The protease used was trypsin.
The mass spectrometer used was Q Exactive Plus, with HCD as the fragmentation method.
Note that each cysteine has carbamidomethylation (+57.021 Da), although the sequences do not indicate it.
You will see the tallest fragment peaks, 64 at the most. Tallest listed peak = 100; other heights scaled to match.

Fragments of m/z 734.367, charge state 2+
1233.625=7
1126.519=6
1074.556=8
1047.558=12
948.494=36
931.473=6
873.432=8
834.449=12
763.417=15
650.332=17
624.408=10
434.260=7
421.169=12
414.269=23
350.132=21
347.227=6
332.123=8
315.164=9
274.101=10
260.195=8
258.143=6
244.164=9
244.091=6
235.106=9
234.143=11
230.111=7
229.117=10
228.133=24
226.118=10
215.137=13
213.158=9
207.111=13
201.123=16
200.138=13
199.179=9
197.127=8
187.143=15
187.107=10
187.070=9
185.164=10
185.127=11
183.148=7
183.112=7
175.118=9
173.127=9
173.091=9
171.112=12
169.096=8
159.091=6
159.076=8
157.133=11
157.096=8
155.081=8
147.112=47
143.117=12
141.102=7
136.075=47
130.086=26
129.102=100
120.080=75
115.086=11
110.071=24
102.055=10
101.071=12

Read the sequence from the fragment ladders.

The precursor has m/z 734.367 and charge 2+, which gives a neutral mass of 1466.719 Da.

y series, C-terminal end first, starting from the mass of water plus a proton (19.018):
y1 147.112: +128.094 = K
y2 234.143: +87.031 = S
y3 347.227: +113.084 = L/I
y4 434.260: +87.033 = S
y6 650.332: +216.072 = a mass that would fit D + T, or E + S
y7 763.417: +113.085 = L/I
y8 834.449: +71.032 = A
y9 948.494: +114.045 = N
y10 1047.558: +99.064 = V
y 1233.625: +186.067 = a mass that would fit W, or A + D, or E + G
The last y ion falls 234.10 short of MH+, which corresponds to a mass that would fit A + Y, or F + S, or H + P

Stepping through the b ions from the N-terminus, beginning from a proton (1.007):
b2 235.106: +234.099 = a mass that would fit A + Y, or F + S, or H + P
b3 350.132: +115.026 = D
b4 421.169: +71.037 = A

What the steps support is <gap 234.099>DAVNAL<gap 216.072>SLSK; they leave the rest open. Read L as L or I.

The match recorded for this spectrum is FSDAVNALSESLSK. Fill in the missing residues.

FS weighs 234.100, for the gap of 234.099.
SE weighs 216.075, for the gap of 216.072.
The whole peptide comes to 1466.725 Da, against 1466.719 measured.

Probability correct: 0.99
Assigned peaks: 102.055 immonium E, 120.080 immonium F, 129.102 y1-H2O, 130.086 y1-NH3, 147.112 y1, 207.111 a2, 234.143 y2, 235.106 b2, 274.101 internal SDA, 332.123 b3-H2O, 347.227 y3, 350.132 b3, 421.169 b4, 434.260 y4, 650.332 y6, 763.417 y7, 834.449 y8, 931.473 y9-NH3, 948.494 y9, 1047.558 y10, 1233.625 y12